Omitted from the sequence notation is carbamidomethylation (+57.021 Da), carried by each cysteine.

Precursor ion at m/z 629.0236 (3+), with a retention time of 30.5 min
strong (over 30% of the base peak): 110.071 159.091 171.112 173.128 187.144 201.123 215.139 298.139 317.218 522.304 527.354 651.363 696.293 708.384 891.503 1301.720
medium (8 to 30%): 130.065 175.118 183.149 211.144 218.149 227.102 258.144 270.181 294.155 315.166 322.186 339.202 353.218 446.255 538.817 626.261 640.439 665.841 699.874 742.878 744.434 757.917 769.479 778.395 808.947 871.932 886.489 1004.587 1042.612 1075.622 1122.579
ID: IGVTVNPEALFDVQVKR
Conf.: tentative
Competing matches: LGVTVNPEALFDVQVKR, tentative
The I/L forms fit the peaks equally well.
Fragment ions for the first candidate: 175.118 = y1, 744.434 = y6, 891.503 = y7, 446.255 = y7++, 1004.587 = y8, 1075.622 = y9, 1301.720 = y11, 651.363 = y11++, 708.384 = y12++, 757.917 = y13++, 886.489 = y16++, 171.112 = b2, 270.181 = b3, 699.874 = y12-NH3++, 353.218 = b4-H2O, 258.144 = int(GVT), 298.139 = int(PEA), 315.166 = int(TVN)

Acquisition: Recorded for this sample: material: biological traces on historical clothing; extract: SDS-PAGE single band, trypsin digest. Proteins were subjected to digestion with trypsin. The data come from Orbitrap Astral.